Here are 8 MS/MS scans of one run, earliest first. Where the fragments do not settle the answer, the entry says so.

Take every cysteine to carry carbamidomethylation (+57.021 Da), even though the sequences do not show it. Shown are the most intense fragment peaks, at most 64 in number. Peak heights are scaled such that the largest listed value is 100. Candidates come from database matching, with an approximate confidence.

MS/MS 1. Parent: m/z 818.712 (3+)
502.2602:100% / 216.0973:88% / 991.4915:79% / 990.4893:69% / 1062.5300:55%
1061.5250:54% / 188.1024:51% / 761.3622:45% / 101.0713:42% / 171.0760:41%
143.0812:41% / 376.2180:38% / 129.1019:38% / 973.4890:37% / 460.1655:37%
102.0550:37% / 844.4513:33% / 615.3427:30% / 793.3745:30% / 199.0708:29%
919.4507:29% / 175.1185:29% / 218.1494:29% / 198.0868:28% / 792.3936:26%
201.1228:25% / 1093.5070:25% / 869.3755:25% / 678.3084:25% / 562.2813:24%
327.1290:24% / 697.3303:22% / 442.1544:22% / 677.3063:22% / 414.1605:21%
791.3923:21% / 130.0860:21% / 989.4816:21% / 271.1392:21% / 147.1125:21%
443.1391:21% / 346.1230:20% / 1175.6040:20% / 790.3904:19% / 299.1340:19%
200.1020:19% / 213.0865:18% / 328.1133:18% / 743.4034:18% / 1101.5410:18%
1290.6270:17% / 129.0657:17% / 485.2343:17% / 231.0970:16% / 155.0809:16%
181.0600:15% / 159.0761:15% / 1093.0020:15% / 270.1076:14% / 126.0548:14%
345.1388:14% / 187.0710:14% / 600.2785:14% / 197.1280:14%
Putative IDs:
1. DGPP[Oxidation]GKP[Oxidation]GMP[Oxidation]GQDAQETQLPTER (prob. 30%)
Peak annotations:
101.07	imm. Q
102.06	imm. E
175.12	y_1
270.11	b_3
485.23	y_4-NH3
502.26	y_4
615.34	y_5
743.40	y_6
761.36	y_21³⁺
793.37	y_14²⁺
844.45	y_7
869.38	b_9
973.49	y_8
1093.00	y_20²⁺
1093.51	y_20²⁺ 13C
1101.54	y_9

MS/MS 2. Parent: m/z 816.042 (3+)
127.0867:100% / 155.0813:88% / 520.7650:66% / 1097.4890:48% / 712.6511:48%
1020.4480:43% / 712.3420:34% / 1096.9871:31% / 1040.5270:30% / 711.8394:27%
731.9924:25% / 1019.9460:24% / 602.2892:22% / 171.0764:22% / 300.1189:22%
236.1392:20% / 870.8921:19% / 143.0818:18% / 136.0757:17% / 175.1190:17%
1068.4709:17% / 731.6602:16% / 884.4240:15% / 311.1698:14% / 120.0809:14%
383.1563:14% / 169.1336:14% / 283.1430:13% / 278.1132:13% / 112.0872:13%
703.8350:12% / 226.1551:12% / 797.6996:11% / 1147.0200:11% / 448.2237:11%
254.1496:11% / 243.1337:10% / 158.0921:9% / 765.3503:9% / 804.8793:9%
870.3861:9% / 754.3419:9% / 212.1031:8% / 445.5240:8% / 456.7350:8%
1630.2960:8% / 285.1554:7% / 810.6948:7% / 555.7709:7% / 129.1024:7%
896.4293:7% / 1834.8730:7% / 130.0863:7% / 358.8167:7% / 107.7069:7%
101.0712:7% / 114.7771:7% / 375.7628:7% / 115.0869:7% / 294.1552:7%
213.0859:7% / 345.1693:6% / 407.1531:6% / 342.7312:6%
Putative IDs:
1. GPVGPP[Oxidation]GEMGEP[Oxidation]GPDGAPGRP[Oxidation]GSP[Oxidation]GR (prob. 35%)
Peak annotations:
112.09	imm. R-NH3
127.09	a_2
143.08	internal P[Oxidation]G-CO
155.08	b_2
158.09	y_1-NH3
171.08	internal P[Oxidation]G
175.12	y_1
213.09	internal PD
226.16	a_3
236.14	b_3-H2O
254.15	b_3
300.12	internal P[Oxidation]GE
311.17	b_4
383.16	internal P[Oxidation]GPD
448.22	y_9-NH3²⁺
456.74	y_9²⁺
520.77	y_11²⁺
602.29	y_6
711.84	y_15²⁺
712.34	y_15²⁺ 13C
731.66	y_23³⁺
731.99	y_23³⁺ 13C
870.39	y_18²⁺
1019.95	y_21²⁺
1020.45	y_21²⁺ 13C
1040.53	y_11
1068.47	y_22²⁺
1096.99	y_23²⁺
1097.49	y_23²⁺ 13C

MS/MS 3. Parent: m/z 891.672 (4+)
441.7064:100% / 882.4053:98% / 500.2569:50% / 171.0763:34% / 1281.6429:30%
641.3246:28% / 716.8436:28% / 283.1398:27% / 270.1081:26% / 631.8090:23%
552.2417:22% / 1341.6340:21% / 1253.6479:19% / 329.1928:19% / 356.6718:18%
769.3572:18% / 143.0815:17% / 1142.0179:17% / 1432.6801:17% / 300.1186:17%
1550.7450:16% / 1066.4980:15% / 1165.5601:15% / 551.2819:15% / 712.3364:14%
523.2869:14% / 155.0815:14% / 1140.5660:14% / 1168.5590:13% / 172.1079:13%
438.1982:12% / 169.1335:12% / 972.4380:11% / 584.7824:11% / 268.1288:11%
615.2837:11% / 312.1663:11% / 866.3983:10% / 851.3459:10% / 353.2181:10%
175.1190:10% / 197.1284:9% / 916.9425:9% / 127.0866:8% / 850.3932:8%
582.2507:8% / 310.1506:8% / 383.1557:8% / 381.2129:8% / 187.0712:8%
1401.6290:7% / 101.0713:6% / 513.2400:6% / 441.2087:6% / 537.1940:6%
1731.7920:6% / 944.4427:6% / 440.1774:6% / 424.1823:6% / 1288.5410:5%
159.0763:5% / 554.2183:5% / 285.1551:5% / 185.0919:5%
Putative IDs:
1. GEP[Oxidation]GRP[Oxidation]ASSTPVLPGDPGQP[Oxidation]GEP[Oxidation]GPP[Oxidation]GLP[Oxidation]GPDGNPGR (prob. 40%)
Peak annotations:
101.07	imm. Q
127.09	internal PG-CO
143.08	internal P[Oxidation]G-CO
155.08	internal PG
159.08	a_2
169.13	internal PV-CO
171.08	internal P[Oxidation]G
175.12	y_1
185.09	internal P[Oxidation]A
187.07	b_2
197.13	internal PV
268.13	internal P[Oxidation]GP
270.11	internal PGD
283.14	internal PGQ
300.12	b_3
312.17	y_3-NH3
329.19	y_3
356.67	y_7²⁺
381.21	internal PP[Oxidation]GL
383.16	internal P[Oxidation]GPD
424.18	internal PGDPG
438.20	internal P[Oxidation]GPP[Oxidation]G
440.18	internal P[Oxidation]GPDG
441.71	y_9²⁺
500.26	y_5
513.24	b_5
551.28	internal P[Oxidation]GPP[Oxidation]GL
552.24	internal PGDPGQ
554.22	internal P[Oxidation]GPDGN
582.25	internal PGQP[Oxidation]GE
584.78	b_12²⁺
615.28	y_6
631.81	y_13²⁺
641.32	b_13²⁺
712.34	y_7
716.84	y_15²⁺
769.36	y_8
866.40	y_18²⁺
882.41	y_9
916.94	b_19²⁺
944.44	a_10
972.44	b_10
1066.50	b_22²⁺
1140.57	a_12
1142.02	y_24²⁺
1165.56	y_12
1168.56	b_12
1253.65	a_13
1281.64	b_13
1341.63	b_28²⁺
1432.68	y_15
1550.75	b_16
1731.79	y_18

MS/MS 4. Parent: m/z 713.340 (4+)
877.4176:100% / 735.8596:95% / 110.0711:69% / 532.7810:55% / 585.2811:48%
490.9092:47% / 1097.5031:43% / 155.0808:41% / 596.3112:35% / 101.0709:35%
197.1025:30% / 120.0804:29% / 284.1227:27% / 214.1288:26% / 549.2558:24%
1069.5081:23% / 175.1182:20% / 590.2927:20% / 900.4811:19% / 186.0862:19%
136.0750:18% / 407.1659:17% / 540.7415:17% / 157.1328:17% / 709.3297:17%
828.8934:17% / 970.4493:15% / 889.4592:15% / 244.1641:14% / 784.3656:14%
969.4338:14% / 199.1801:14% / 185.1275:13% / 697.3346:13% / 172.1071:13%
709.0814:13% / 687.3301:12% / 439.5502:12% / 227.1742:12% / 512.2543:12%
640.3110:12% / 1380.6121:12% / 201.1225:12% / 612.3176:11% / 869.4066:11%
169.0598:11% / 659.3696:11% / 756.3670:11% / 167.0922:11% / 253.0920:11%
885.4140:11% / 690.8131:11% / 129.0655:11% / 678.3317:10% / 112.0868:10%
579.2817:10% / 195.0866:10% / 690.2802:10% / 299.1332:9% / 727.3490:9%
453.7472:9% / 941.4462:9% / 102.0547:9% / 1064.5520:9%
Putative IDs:
1. GRP[Oxidation]GQQGSQGQPGEPGHDGTPGRP[Oxidation]GPPGR (prob. 35%)
2. GRP[Oxidation]GQQGSQGQPGEPGHDGTPGRPGPP[Oxidation]GR (prob. 35%)
The fragments leave the site open.
Peak annotations, assuming the first:
101.07	imm. Q
102.05	imm. E
110.07	imm. H
112.09	imm. R-NH3
155.08	internal PG
167.09	internal GH-CO
175.12	y_1
186.09	internal GQ
195.09	internal GH
197.10	b_2-NH3
214.13	b_2
253.09	internal HD
284.12	internal PGE
299.13	internal P[Oxidation]GQ
407.17	internal PGHD
439.55	y_13³⁺
453.75	y_9²⁺
490.91	y_15³⁺
512.25	b_5
532.78	y_11²⁺
540.74	b_11-NH3²⁺
549.26	b_11²⁺
579.28	y_6-NH3
585.28	y_18³⁺
590.29	y_12²⁺
596.31	y_6
612.32	a_6
640.31	b_6
678.33	y_14-H2O²⁺
687.33	y_14²⁺
690.81	b_14²⁺
697.33	b_7
709.08	parent-NH3⁴⁺
709.33	parent-NH3⁴⁺ 13C
727.35	y_15-NH3²⁺
735.86	y_15²⁺
756.37	a_8
784.37	b_8
828.89	y_17²⁺
877.42	y_18²⁺
889.46	y_9-NH3
941.45	y_19²⁺
1064.55	y_11
1069.51	a_11
1097.50	b_11
1380.61	b_14

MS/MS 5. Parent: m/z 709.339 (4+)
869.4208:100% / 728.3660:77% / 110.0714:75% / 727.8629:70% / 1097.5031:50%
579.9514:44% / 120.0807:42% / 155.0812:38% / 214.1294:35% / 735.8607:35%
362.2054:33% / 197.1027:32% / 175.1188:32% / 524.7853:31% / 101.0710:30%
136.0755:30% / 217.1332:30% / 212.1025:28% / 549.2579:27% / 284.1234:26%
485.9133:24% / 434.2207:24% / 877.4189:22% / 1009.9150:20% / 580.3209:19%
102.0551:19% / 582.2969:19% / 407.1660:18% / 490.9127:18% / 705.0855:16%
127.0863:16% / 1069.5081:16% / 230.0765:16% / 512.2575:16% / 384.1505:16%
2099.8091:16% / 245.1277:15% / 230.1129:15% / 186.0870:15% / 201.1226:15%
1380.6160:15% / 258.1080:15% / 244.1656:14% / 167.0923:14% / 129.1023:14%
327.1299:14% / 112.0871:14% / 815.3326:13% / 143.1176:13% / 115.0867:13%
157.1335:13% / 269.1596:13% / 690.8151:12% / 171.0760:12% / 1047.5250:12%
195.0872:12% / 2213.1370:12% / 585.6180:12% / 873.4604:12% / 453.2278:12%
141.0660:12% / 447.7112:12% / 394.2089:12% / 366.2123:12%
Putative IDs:
1. GRP[Oxidation]GQQGSQGQPGEPGHDGTPGRPGPPGR (prob. 40%)
Peak annotations:
101.07	imm. Q
102.06	imm. E
110.07	imm. H
112.09	imm. R-NH3
127.09	internal PG-CO
155.08	internal PG
167.09	internal GH-CO
171.08	internal P[Oxidation]G
175.12	y_1
186.09	internal GQ
195.09	internal GH
197.10	b_2-NH3
214.13	b_2
284.12	internal PGE
407.17	internal PGHD
434.22	y_13³⁺
447.71	b_9-H2O²⁺
453.23	y_14³⁺
512.26	b_5
524.79	y_11²⁺
549.26	b_11²⁺
579.95	y_18³⁺
580.32	y_6
582.30	y_12²⁺
690.82	b_14²⁺
705.09	parent-NH3⁴⁺
727.86	y_15²⁺
728.37	y_15²⁺ 13C
869.42	y_18²⁺
873.46	y_9-NH3
1069.51	y_22²⁺
1097.50	b_11
1380.62	b_14

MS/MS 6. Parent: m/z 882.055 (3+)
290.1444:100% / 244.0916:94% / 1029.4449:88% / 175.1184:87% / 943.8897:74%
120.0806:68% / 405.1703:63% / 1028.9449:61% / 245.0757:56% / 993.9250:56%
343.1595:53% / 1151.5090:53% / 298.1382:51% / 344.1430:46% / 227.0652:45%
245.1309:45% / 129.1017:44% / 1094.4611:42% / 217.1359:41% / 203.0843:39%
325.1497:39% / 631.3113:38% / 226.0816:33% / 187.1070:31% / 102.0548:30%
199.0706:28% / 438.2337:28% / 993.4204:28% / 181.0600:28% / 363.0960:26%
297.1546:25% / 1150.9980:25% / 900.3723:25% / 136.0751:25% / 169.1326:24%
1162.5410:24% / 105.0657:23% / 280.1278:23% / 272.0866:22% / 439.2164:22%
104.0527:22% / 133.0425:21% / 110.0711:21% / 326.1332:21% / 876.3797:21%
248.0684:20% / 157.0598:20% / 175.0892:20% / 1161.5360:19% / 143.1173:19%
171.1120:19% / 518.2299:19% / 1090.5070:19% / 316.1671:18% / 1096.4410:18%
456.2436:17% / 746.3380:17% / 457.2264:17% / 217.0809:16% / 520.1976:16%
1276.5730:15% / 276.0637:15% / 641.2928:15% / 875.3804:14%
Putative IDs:
1. EN[Deamidated]VLMAVSCDTFDASKEDINNDR (prob. 55%)
2. ENVLMAVSCDTFDASKEDINNDR selected as M+1 (prob. 10%)
A deamidated peptide is hard to tell from a heavier isotope of the unmodified one.
Peak annotations, assuming the first:
102.05	a_1
104.05	imm. M
120.08	imm. F
133.04	imm. C(cam)
143.12	internal AV-CO
171.11	internal AV
175.09	internal MA-CO
175.12	y_1
187.11	internal VS
203.08	internal MA
217.08	a_2
217.14	internal LM-CO
227.07	b_2-H2O
245.08	b_2
245.13	internal LM
248.07	internal SC
276.06	internal CD
290.14	y_2
316.17	internal LMA
326.13	b_3-H2O
343.16	internal DIN
344.14	b_3
363.10	internal SCD
439.22	b_4-H2O
457.23	b_4
518.23	y_4
631.31	y_5
641.29	b_6-H2O
746.34	y_6
875.38	y_7
876.38	parent-NH3³⁺
900.37	y_15²⁺
943.89	y_16²⁺
993.42	y_17²⁺
993.93	y_17²⁺ 13C
1028.94	y_18²⁺
1029.44	y_18²⁺ 13C
1090.51	y_9
1094.46	y_19²⁺
1151.00	y_20²⁺
1151.51	y_20²⁺ 13C
1161.54	y_10
1162.54	y_10 13C
1276.57	y_11

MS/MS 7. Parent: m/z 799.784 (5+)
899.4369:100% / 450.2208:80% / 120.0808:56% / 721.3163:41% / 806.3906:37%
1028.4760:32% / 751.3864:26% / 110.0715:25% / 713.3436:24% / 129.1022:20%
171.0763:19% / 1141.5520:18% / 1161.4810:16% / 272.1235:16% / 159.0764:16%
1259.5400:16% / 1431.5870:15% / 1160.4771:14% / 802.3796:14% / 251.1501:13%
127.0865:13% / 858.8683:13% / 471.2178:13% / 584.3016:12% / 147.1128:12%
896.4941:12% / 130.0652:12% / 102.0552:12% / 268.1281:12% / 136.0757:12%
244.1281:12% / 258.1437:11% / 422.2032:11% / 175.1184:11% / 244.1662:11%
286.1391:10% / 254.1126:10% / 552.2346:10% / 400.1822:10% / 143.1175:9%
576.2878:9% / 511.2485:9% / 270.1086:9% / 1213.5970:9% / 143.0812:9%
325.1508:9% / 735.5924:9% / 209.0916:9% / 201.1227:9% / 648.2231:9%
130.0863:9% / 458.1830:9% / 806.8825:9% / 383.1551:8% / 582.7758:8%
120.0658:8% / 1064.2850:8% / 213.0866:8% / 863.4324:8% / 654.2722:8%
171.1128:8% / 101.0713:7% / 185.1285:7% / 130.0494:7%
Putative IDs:
1. GPP[Oxidation]GPP[Oxidation]GEP[Oxidation]GPDGVDGIDGVIGDIGLP[Oxidation]GTQAIEPPEWSQR (prob. 30%)
2. GP[Oxidation]PGPP[Oxidation]GEP[Oxidation]GPDGVDGIDGVIGDIGLP[Oxidation]GTQAIEPPEWSQR (prob. 10%)
The fragments leave the site open.
Peak annotations, assuming the first:
101.07	imm. Q
102.06	imm. E
127.09	a_2
143.08	internal P[Oxidation]G-CO
143.12	internal GI-CO
159.08	internal GT
171.08	internal P[Oxidation]G
171.11	internal GI
175.12	y_1
185.13	internal AI
213.09	internal PD
268.13	b_3
270.11	internal GPD
272.12	internal DGV
286.14	internal DGI
325.15	b_4
383.16	internal P[Oxidation]GPD
400.18	internal P[Oxidation]GTQ
422.20	b_5
450.22	y_7²⁺
471.22	internal P[Oxidation]GTQA
576.29	y_4
584.30	internal P[Oxidation]GTQAI
721.32	b_8
802.38	y_6
806.39	y_14²⁺
899.44	y_7
1028.48	y_8
1141.55	y_9
1160.48	b_13
1161.48	b_13 13C
1259.54	b_14
1431.59	b_16

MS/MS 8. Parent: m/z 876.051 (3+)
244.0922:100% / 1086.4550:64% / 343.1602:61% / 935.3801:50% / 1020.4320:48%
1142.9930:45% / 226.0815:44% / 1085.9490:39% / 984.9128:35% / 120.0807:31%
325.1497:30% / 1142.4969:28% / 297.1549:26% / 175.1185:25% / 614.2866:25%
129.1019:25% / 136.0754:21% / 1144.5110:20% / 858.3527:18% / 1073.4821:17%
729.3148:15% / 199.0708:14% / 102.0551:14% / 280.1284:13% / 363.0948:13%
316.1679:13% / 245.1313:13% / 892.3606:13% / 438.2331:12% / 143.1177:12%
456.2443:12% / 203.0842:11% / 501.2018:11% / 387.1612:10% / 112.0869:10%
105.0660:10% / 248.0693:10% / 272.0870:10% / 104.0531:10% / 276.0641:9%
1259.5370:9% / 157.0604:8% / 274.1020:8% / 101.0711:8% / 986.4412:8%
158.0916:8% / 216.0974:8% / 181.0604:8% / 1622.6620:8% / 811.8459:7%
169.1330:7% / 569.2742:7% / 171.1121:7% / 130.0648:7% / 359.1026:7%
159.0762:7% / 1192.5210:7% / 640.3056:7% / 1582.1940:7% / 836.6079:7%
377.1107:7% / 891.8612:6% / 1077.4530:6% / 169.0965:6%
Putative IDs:
1. ENVLMAVSCDTFDASKEDINN[Ammonia-loss]DR (prob. 55%)
2. ENVLMAVSCDTFDASKEDIN[Ammonia-loss]NDR (prob. 15%)
The fragments leave the site open.
Peak annotations, assuming the first:
102.06	a_1
104.05	imm. M
112.09	imm. R-NH3
120.08	imm. F
143.12	internal AV-CO
158.09	y_1-NH3
159.08	internal AS
171.11	internal AV
175.12	y_1
203.08	internal MA
216.10	a_2
226.08	b_2-H2O
244.09	b_2
245.13	internal LM
248.07	internal SC
274.10	internal DAS
276.06	internal CD
316.17	internal LMA
325.15	b_3-H2O
343.16	b_3
359.10	internal CDT-H2O
363.09	internal SCD
377.11	internal CDT
387.16	y_3
438.23	b_4-H2O
456.24	b_4
501.20	y_4
569.27	b_5-H2O
614.29	y_5
640.31	b_6-H2O
729.31	y_6
811.85	y_14²⁺
858.35	y_7
891.86	y_15²⁺
892.36	y_15²⁺ 13C
935.38	y_16²⁺
984.91	y_17²⁺
986.44	y_8
1020.43	y_18²⁺
1073.48	y_9
1085.95	y_19²⁺
1086.46	y_19²⁺ 13C
1142.50	y_20²⁺
1142.99	y_20²⁺ 13C
1144.51	y_10
1259.54	y_11

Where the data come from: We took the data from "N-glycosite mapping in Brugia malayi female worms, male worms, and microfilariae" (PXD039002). The sample is from Brugia malayi. The sample: material: whole worms; time: adult male; treatment: PNGase F deglycosylation in 18O water; extract: total tryptic peptides (no enrichment). Peptides were generated by digestion with trypsin. The spectra were recorded on Q Exactive.